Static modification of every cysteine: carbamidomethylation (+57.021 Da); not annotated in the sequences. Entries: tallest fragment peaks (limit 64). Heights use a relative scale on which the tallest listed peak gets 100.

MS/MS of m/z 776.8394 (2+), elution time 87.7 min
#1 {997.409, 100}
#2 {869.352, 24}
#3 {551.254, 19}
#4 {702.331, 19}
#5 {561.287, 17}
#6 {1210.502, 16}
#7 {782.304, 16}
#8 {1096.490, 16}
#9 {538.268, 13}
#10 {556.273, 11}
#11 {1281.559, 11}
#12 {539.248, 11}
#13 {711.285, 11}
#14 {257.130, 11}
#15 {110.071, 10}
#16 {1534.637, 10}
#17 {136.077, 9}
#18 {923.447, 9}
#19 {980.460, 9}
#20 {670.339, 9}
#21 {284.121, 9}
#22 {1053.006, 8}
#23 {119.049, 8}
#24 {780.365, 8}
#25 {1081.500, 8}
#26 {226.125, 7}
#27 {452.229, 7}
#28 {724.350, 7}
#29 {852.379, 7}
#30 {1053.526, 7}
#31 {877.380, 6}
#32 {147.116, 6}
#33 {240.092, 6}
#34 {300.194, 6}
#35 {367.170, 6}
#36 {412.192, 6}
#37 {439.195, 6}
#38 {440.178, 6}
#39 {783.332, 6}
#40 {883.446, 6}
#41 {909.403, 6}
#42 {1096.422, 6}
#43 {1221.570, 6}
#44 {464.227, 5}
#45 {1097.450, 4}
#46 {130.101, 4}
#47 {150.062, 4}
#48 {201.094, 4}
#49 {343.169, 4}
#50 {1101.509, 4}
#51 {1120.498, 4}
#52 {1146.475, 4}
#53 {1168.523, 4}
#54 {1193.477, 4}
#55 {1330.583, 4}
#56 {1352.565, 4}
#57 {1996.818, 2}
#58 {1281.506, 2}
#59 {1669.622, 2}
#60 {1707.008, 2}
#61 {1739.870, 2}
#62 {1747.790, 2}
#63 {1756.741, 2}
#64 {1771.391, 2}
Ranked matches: {"EAAANVGASACSGMEK": "firm"}
PTMs: only the fixed ones
Calculated mass: 1551.6657 Da
Precursor error: -1.0 ppm
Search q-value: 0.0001
Neutral mass: 1551.664 Da
Residues the ladder does not order: E1-A3, G7-A8, S12-G13, M14-K16
Fragment annotation: 439.195 is b5-18; 440.178 is b5-17; 538.268 is b6-18; 539.248 is b6-17; 551.254 is y5; 556.273 is b6; 711.285 is y6; 782.304 is y7; 869.352 is y8; 997.409 is y10; 1096.490 is y11; 1146.475 is b13; 1193.477 is y12-17; 1210.502 is y12; 1281.559 is y13

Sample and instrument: The sample: organism: Hordeum vulgare; strain: Golden Promise; material: embryo; extract: phosphopeptide enrichment (HAMMOC, titania). Protein digestion was performed with trypsin. The instrument used was TripleTOF 5600.